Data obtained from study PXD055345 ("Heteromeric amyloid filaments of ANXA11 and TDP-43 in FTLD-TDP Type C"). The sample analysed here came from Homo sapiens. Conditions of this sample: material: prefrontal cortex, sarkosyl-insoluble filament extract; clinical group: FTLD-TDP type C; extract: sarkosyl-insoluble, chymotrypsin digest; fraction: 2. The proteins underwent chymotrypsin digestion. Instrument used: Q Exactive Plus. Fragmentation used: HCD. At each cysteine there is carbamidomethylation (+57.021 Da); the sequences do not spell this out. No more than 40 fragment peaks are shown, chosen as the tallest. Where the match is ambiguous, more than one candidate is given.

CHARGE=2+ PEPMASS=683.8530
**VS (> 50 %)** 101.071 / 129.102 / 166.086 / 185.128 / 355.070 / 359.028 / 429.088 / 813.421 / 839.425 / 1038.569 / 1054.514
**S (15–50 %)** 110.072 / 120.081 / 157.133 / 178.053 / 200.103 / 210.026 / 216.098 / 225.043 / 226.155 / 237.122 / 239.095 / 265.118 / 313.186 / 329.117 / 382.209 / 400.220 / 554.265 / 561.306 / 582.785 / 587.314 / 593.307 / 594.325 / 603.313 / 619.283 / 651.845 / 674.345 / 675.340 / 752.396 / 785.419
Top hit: IAQSQSGTGKTAAF (0.99)
PTMs: none; Calculated mass: 1365.6888 Da; Error: +1.9 ppm; Bond coverage: 8 of 13; Precursor neutral mass: 1365.691 Da; Order not shown by the fragments: I1-A2, G7-T8, G9-A12
Fragment annotation: 101.071 = immonium Q, 120.081 = immonium F, 157.133 = a2+, 166.086 = y1+, 185.128 = b2+, 216.098 = int(GTG), 237.122 = y2+, 313.186 = b3+, 382.209 = b4-H2O+, 400.220 = b4+, 582.785 = y12-H2O++, 594.325 = y6+, 675.340 = precursor-NH3++, 752.396 = y8+, 839.425 = y9+, 1054.514 = y11+